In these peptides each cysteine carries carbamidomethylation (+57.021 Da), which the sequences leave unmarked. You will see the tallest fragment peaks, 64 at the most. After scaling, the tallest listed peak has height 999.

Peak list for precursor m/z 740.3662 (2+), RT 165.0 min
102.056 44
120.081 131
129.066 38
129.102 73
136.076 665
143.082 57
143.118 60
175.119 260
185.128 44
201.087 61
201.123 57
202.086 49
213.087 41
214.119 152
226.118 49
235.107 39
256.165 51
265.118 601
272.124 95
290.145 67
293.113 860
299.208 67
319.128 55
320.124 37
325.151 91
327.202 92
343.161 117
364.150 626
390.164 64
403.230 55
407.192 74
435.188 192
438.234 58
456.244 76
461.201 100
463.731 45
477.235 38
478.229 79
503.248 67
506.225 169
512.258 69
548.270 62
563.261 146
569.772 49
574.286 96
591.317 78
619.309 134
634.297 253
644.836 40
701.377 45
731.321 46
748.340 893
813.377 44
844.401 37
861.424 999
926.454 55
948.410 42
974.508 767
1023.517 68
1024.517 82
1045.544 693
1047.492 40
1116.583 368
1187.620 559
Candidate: YEAAALLNACLDR
Estimated probability: 99%
Next best: none
Error: -0.6 ppm | Matched intensity: 83% | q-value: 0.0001 | Precursor neutral mass: 1478.718 Da | Residues whose order the peaks leave open: Y1-E2
Marked peaks: imm E (102.056) | imm Y (136.076) | int AA (143.082) | y_1 (175.119) | int AL (185.128) | int EA (201.087) | int AAA (214.119) | int AAL (256.165) | a_2 (265.118) | int EAA (272.124) | y_2 (290.145) | b_2 (293.113) | int AAAL (327.202) | int EAAA (343.161) | b_3 (364.150) | y_3 (403.230) | a_4 (407.192) | b_4 (435.188) | a_5 (478.229) | b_5 (506.225) | y_4 (563.261) | a_6 (591.317) | b_6 (619.309) | y_5 (634.297) | y_6-NH3 (731.321) | y_6 (748.340) | y_7-NH3 (844.401) | y_7 (861.424) | y_8 (974.508) | y_9 (1045.544) | y_10 (1116.583) | y_11 (1187.620)

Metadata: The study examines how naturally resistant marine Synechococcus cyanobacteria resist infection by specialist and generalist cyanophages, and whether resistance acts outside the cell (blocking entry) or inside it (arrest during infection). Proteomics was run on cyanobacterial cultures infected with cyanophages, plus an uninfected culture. The sample: organism: Synechococcus; treatment: cyanophage infection. Protease used: trypsin. MS/MS on Q Exactive, fragmentation by HCD.